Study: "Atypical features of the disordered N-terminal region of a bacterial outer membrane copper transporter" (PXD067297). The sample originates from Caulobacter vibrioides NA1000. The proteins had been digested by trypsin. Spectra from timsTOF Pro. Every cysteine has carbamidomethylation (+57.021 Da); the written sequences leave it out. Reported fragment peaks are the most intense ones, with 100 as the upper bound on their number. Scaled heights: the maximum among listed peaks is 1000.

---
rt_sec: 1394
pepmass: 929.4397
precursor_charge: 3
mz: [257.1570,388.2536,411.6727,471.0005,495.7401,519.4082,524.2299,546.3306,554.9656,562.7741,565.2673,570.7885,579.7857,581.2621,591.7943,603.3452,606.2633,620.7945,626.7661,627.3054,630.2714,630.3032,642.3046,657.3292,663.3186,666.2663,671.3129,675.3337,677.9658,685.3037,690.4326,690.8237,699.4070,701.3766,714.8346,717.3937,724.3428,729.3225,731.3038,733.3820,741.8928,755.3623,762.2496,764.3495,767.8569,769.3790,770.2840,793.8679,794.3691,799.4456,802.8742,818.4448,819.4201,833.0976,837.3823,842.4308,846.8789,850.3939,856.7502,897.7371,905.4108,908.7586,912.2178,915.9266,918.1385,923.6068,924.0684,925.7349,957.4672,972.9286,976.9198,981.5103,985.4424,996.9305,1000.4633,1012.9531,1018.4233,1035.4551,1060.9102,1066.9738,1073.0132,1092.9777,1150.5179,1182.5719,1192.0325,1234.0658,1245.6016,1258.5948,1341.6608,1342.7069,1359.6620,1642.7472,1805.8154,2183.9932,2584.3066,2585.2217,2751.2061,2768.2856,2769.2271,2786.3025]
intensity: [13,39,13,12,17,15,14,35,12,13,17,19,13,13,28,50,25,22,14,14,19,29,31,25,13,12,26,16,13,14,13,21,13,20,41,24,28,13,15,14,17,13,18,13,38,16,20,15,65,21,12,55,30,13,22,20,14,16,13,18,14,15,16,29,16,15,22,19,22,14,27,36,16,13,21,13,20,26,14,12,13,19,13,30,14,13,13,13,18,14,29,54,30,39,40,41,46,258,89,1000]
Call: SDPDKVSLNSTNTSSASNYTNGGTIQK (99%)
PTMs: none | Formula: C113H184N34O48 | Mass error: -1.1 ppm | Intensity explained: 53% | Protein: TadG/vWA-family protein CpaL (cpaL, A0A0H3C404) | Location: 283-309 | Precursor neutral mass: 2785.297 Da
Ions assigned: {"388.2536": "y3", "546.3306": "y5", "591.7943": "y11^2+", "603.3452": "y6", "620.7945": "b12-H2O^2+", "627.3054": "y12^2+", "642.3046": "b6", "671.3129": "b13-H2O^2+", "714.8346": "b14-H2O^2+", "717.3937": "y7", "793.8679": "b16-H2O^2+", "794.3691": "b16-NH3^2+", "802.8742": "b16^2+", "818.4448": "y8", "837.3823": "b17-H2O^2+", "842.4308": "b8", "915.9266": "y18^2+", "981.5103": "y9", "1035.4551": "b20^2+", "1073.0132": "y21^2+", "1182.5719": "y11", "1258.5948": "b12", "1359.6620": "b13", "1642.7472": "y16", "1805.8154": "b18", "2183.9932": "b21", "2786.3025": "prec"}